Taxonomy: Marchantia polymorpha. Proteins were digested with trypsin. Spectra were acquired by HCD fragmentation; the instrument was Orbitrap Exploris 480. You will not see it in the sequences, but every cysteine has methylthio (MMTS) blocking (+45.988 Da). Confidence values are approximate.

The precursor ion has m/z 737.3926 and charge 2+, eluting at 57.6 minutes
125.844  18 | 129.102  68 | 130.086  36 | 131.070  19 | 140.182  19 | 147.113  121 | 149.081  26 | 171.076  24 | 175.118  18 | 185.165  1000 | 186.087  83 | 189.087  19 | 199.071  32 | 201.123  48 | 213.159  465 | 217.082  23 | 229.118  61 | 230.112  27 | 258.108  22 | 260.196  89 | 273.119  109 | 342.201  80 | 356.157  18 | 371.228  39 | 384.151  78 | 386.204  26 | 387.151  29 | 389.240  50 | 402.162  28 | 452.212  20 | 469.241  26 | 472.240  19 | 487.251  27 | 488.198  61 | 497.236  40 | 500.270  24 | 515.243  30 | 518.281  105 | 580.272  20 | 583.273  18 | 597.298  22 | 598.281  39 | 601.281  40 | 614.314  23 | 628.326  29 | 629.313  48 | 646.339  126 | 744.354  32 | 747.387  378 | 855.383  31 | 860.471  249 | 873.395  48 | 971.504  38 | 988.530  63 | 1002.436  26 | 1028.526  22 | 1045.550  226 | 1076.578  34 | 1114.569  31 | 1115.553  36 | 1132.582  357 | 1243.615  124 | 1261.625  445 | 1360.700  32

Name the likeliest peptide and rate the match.
LVESGQLTQEEIK
Conf.: 99%

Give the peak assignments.
a2: 185.165
b2: 213.159
y11: 1261.625
y6: 747.387
y10: 1132.582
y7: 860.471
y9: 1045.550
y5: 646.339
y11-H2O: 1243.615
y1: 147.113
internal SGQ: 273.119
y4: 518.281
y2: 260.196
internal GQ: 186.087
b3: 342.201
y1-H2O: 129.102
y8: 988.530
internal TQEE: 488.198
internal VE: 229.118
y3: 389.240
y5-NH3: 629.313
internal VE-CO: 201.123
y3-H2O: 371.228
y8-NH3: 971.504
y10-NH3: 1115.553
y1-NH3: 130.086
y12: 1360.700
internal ES-H2O: 199.071
y10-H2O: 1114.569
internal QEE: 387.151
y5-H2O: 628.326
internal ESGQ: 402.162
internal TQ: 230.112
internal SGQL: 386.204
y4-H2O: 500.270
internal ES: 217.082
b6: 614.314
y9-NH3: 1028.526
internal QE: 258.108
internal ES-CO: 189.087
internal LTQE: 472.240